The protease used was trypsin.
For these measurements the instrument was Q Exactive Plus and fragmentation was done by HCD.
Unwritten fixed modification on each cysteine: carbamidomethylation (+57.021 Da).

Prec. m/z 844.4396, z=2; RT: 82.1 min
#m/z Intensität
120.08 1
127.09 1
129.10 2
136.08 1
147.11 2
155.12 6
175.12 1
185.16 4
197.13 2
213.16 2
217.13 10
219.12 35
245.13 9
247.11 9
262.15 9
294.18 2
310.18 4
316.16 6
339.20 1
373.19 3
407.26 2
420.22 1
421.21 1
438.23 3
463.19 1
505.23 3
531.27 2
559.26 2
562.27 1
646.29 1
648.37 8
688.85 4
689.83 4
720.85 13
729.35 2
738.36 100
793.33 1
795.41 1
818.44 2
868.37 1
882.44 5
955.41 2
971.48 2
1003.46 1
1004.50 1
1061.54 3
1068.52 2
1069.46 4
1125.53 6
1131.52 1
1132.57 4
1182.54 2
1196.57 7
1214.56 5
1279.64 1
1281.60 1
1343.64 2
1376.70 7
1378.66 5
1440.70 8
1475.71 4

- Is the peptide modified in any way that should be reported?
  None.

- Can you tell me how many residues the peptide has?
  It contains 15 residues.

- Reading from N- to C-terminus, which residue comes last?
  Arginine [R].

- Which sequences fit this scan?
    IVPPVLNSFTDQDSR, probability 99%

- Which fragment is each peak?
  175.12 = y1, 262.15 = y2, 505.23 = y4, 868.37 = y7, 955.41 = y8, 1069.46 = y9, 1182.54 = y10, 1281.60 = y11, 1378.66 = y12, 689.83 = y12++, 1475.71 = y13, 738.36 = y13++, 213.16 = b2, 407.26 = b4, 729.35 = y13-H2O++, 185.16 = a2, 197.13 = internal VP, 294.18 = internal VPP, 120.08 = immonium F

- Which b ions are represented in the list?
  b2 and b4.